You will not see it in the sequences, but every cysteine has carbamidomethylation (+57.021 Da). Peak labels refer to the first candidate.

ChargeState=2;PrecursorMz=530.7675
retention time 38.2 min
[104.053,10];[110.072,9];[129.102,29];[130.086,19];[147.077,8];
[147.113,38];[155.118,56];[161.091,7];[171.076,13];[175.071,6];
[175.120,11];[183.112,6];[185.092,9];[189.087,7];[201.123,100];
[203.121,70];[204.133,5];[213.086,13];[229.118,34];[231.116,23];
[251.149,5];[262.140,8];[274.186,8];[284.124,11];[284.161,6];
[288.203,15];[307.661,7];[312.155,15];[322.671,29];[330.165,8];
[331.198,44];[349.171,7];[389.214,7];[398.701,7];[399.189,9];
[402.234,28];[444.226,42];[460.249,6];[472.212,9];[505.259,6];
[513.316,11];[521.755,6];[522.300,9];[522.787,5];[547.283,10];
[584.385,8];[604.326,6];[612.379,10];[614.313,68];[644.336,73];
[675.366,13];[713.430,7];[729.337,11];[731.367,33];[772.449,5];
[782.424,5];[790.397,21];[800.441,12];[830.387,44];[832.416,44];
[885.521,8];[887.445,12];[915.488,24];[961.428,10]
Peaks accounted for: y1 147.113 | y4 389.214 | y5 460.249 | y6 547.283 | y7 644.336 | y7++ 322.671 | y8 731.367 | y9 832.416 | b2 229.118 | b3 330.165 | y1-H2O 129.102 | y1-NH3 130.086 | b3-H2O 312.155 | b4-H2O 399.189 | a2 201.123
Likeliest peptide: DLTSPSANGAK (firm, 99%)
Modifications: none
Chemical formula: C43H73N13O18
Mass error: +0.7 ppm
Cleavages seen: 7 of 10
Measured neutral mass: 1059.520 Da
Apparently also in the isolation window: RGVLSVTSDK (2+, m/z 531.30): y2 262.140 | y3 349.171 | b5 513.316 | b6 612.379 | b7 713.430 | b9 915.488

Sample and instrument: The protein sample was treated with trypsin for digestion. Frag. method: HCD.